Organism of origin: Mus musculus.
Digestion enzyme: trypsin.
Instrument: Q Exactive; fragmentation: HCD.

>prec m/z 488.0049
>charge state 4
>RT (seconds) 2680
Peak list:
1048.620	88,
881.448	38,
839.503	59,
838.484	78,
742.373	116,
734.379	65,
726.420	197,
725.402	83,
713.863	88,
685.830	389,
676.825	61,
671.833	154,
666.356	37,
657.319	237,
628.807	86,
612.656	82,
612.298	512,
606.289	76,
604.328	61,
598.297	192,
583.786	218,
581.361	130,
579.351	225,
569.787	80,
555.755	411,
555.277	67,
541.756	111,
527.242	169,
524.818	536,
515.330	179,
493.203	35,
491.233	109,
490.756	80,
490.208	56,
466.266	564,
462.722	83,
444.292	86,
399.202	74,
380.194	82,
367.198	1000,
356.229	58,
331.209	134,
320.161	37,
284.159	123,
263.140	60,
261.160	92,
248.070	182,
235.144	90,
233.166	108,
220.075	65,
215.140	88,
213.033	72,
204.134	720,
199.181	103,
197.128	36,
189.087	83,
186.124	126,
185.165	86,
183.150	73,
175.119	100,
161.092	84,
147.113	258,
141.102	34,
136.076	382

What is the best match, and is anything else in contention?
#1 SC(+57.02)K(+114.04)KPEHELFLVYGK | 0.95
#2 SC(+57.02)KK(+114.04)PEHELFLVYGK | 0.05
Too few site-determining ions to place the modification firmly.

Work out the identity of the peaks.
136.076: immonium Y
147.113: y1
186.124: y2-H2O
204.134: y2
220.075: a2
233.166: internal LF-CO
235.144: internal VY-CO
248.070: b2
261.160: internal LF
263.140: internal VY
320.161: internal VYG
367.198: y3
380.194: internal HEL
466.266: y4
490.208: b3
491.233: b7 2+
493.203: internal PEHE
555.755: b8 2+
579.351: y5
606.289: internal PEHEL
612.298: b9 2+
666.356: y11 2+
676.825: b10-H2O 2+
685.830: b10 2+
726.420: y6
742.373: b11 2+
839.503: y7

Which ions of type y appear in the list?
y1, y2, y3, y4, y5, y6, y7 and y11.

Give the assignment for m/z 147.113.
m/z 147.113 represents y1, namely the last residue (K), charge 1+.